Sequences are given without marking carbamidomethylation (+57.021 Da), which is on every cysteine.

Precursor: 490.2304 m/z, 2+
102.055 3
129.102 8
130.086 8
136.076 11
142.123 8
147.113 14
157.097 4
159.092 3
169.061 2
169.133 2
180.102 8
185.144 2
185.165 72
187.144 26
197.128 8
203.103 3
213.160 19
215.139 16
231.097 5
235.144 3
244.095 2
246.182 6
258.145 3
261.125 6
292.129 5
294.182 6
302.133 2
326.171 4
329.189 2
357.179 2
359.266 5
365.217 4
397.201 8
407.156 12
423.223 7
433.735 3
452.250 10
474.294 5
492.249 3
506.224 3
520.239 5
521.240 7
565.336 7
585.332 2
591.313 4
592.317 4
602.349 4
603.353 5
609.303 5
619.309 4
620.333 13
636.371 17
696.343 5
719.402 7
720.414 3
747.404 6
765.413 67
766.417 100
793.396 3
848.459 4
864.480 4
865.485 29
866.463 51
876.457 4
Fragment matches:
147.113	y1
423.223	y3
609.303	y4
696.343	y5
793.396	y6
397.201	y6 2+
129.102	y1-H2O
130.086	y1-NH3
258.145	y2-H2O
169.061	b2-H2O
102.055	a1
159.092	imm W
Hits:
* EGPSWFEK | fairly confident, 90%
Monoisotopic mass: 978.4447 Da
Explained intensity: 10%
Bonds covered: 5 of 7
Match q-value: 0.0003
Source protein: Cell division protein FtsA (ftsA, A0A139KTW5)
Organism: Bacteroides intestinalis
Observed mass: 978.446 Da
Likely also present: ITEALSAFK/2 at m/z 490.27, with b2 215.139, y2 294.182, y3 365.217, y4 452.250, y5 565.336, y6 636.371, y7 765.413, y8 866.463

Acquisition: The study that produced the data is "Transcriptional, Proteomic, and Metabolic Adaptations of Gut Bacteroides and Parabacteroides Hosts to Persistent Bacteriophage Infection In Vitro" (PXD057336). The digestion used trypsin. Recorded with HCD fragmentation (instrument: Orbitrap Exploris 480).